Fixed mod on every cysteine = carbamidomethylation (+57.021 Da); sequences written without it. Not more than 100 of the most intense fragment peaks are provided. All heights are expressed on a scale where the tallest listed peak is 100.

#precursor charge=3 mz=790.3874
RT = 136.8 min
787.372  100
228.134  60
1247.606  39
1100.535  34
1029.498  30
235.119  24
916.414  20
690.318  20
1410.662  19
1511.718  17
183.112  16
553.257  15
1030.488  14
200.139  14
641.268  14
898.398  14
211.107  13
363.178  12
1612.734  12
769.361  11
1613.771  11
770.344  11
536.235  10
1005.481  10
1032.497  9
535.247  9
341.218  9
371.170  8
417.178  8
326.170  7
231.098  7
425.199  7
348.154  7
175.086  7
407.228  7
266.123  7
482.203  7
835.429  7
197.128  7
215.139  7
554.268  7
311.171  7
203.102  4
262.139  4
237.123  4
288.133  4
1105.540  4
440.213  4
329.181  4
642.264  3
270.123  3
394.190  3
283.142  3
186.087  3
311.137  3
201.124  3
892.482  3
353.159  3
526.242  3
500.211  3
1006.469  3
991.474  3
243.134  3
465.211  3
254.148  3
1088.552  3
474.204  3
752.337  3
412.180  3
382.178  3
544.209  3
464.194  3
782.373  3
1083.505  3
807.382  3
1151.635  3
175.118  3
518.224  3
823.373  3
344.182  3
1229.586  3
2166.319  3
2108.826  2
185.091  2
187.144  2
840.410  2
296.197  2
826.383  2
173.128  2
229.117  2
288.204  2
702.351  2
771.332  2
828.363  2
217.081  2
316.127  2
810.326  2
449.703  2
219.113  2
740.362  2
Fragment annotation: 185.09: int(TT-H2O), 187.14: int(LT-CO), 197.13: int(LT-H2O), 200.14: a2, 203.10: int(TT), 211.11: b2-NH3, 215.14: int(LT), 219.11: int(FA), 228.13: b2, 231.10: int(TE), 235.12: int(PH), 243.13: int(LE), 262.14: y2, 266.12: int(HQ), 270.12: int(WT-H2O), 283.14: int(YF-CO), 288.13: int(WT), 311.14: int(YF), 311.17: int(NLT-H2O), 316.13: int(EW), 326.17: int(LTE-H2O), 329.18: int(NLT), 341.22: b3, 344.18: int(LTE), 363.18: int(PHQ), 382.18: int(YFA), 394.19: y6++, 417.18: int(TEW), 425.20: y3, 449.70: y7-H2O++, 518.22: int(TEWT), 526.24: int(PHQY), 535.25: y4-H2O, 536.24: y4-NH3, 553.26: y4, 641.27: int(PHQYD), 690.32: y5, 740.36: b6-NH3, 769.36: y6-H2O, 770.34: y6-NH3, 787.37: y6, 898.40: y7-H2O, 916.41: y7, 1029.50: y8, 1083.51: y9-NH3, 1100.54: y9, 1229.59: y10-H2O, 1247.61: y10, 1410.66: y11, 1511.72: y12
Ranked matches:
1) INLTEWTTYFALEPHQYDK, 99%
Molecular formula: C111H157N25O33 | Mass error: +1.2 ppm | Share of listed intensity explained: 73% | Protein match: HLCS (MEDL_61781, A0A8S3V5V8) | Protein's organism: Mytilus edulis | Precursor neutral mass: 2368.140 Da | Residues the ladder does not order: I1-N2, T4-T7, D18-K19

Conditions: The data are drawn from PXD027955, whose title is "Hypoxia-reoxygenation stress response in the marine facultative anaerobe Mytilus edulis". The specimen is from Mytilus edulis. Digest: trypsin. Instrument | Q Exactive.